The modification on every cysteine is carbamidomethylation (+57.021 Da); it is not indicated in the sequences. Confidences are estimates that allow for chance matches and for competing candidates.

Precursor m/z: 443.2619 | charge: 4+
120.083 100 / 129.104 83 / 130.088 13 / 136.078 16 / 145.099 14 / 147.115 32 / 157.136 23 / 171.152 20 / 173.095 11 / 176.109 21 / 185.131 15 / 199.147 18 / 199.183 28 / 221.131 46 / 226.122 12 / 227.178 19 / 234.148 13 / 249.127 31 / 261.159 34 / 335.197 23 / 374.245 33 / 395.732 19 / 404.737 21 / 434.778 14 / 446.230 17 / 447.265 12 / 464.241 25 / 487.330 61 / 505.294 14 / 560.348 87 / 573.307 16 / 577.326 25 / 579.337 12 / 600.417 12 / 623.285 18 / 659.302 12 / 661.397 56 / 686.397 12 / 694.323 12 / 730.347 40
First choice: ILKGEAKPGDLAIETSK (prob. 90%)
PTMs: none
Elemental formula: C78H136N20O26
Monoisotopic mass: 1768.9935 Da
Mass error: +14.1 ppm
Bonds covered: 7 of 16
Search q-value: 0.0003
Species: Carnobacterium maltaromaticum
Matched peaks:
129.104 y1-H2O
130.088 y1-NH3
147.115 y1
199.183 a2
227.178 b2
234.148 y2
335.197 y3
446.230 y4-H2O
464.241 y4
505.294 b10++
577.326 y5
Further peaks fit a co-eluting peptide: ATNKEDAILLNK, charge 3, m/z 443.92; its peaks: b2 173.095, y2 261.159, y3 374.245, y4 487.330, y5 600.417, b7 730.347

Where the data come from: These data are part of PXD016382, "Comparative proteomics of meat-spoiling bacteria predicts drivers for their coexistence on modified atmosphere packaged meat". Sample details: material: bacterial cells; medium: meat simulation medium; time: exponential growth phase. Protein digestion was performed with trypsin. Fragment spectra were generated by HCD and measured on Q Exactive HF-X.